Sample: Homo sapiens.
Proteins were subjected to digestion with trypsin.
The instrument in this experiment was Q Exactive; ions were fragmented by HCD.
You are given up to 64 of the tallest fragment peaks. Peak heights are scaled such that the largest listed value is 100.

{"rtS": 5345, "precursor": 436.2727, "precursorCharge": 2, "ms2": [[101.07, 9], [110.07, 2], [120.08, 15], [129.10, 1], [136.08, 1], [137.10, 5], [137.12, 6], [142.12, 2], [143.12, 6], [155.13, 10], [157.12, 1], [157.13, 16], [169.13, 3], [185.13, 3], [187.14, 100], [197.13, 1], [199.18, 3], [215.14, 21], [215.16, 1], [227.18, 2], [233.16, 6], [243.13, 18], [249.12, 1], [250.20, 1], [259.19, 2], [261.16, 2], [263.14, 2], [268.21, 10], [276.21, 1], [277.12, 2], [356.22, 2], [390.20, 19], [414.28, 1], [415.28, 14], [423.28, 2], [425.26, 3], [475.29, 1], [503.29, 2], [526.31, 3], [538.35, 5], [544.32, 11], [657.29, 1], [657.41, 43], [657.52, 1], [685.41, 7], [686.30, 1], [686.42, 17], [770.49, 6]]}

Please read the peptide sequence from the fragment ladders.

The precursor ion at m/z 436.2727 carries charge 2+, so its neutral mass is 870.531 Da.

We read the y series from the C-terminus, starting from water plus a proton (19.018):
y1 155.13: +136.11 = K(+8.01)
y2 268.21: +113.08 = L/I
y3 415.28: +147.07 = F
y4 544.32: +129.04 = E
y5 657.41: +113.09 = L/I
y6 770.49: +113.08 = L/I
Interval from the last y ion to the full peptide (MH+): 101.05 = T

The peptide in the match is TLLEFLK[+8.0142], at 870.531 Da by calculation. The masses do not tell L from I, so that choice is not read from the ladders.

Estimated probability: 99%
Ion assignments: 155.13 -> y1 | 268.21 -> y2 | 415.28 -> y3 | 544.32 -> y4 | 657.41 -> y5 | 770.49 -> y6 | 215.14 -> b2 | 137.12 -> y1-H2O | 250.20 -> y2-H2O | 526.31 -> y4-H2O | 197.13 -> b2-H2O | 187.14 -> a2 | 199.18 -> internal-LL-CO | 227.18 -> internal-LL | 233.16 -> internal-FL-CO | 243.13 -> internal-LE | 249.12 -> internal-EF-CO | 261.16 -> internal-FL | 277.12 -> internal-EF | 356.22 -> internal-LLE | 390.20 -> internal-LEF | 503.29 -> internal-LLEF | 120.08 -> imm(F)